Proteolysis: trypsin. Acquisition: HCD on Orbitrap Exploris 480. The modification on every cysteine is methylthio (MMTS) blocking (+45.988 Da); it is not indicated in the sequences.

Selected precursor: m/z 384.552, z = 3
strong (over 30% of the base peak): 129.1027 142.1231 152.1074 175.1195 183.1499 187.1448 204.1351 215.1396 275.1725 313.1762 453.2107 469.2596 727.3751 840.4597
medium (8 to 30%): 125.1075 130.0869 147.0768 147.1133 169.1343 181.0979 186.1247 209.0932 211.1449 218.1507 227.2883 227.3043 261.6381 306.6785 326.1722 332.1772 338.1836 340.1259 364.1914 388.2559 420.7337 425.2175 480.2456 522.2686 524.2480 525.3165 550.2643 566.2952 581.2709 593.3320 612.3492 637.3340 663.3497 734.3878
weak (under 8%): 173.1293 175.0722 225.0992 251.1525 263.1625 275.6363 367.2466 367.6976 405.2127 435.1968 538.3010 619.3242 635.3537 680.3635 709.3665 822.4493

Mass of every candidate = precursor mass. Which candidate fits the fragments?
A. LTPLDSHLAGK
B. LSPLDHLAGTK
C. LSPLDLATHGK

Answer: A
Matched b and y fragment ions: 14 for A, 3 for B and 2 for C.

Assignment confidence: very high
Fragment annotation:
* 147.1133 = y1 +K
* 204.1351 = y2 +G
* 275.1725 = y3 +A
* 388.2559 = y4 +L
* 525.3165 = y5 +H
* 263.1625 = y5++
* 612.3492 = y6 +S
* 306.6785 = y6++
* 727.3751 = y7 +D
* 364.1914 = y7++
* 840.4597 = y8 +L
* 420.7337 = y8++
* 469.2596 = y9++ +P
* 313.1762 = y9+++
* 215.1396 = b2 +LT
* 129.1027 = y1-H2O
* 130.0869 = y1-NH3
* 186.1247 = y2-H2O
* 709.3665 = y7-H2O
* 822.4493 = y8-H2O
* 187.1448 = a2
* 183.1499 = internal PL-CO
* 211.1449 = internal PL
* 225.0992 = internal SH
* 251.1525 = internal HL
* 326.1722 = internal PLD
* 338.1836 = internal SHL
* 340.1259 = internal DSH
* 453.2107 = internal LDSH
* 550.2643 = internal PLDSH
* 663.3497 = internal PLDSHL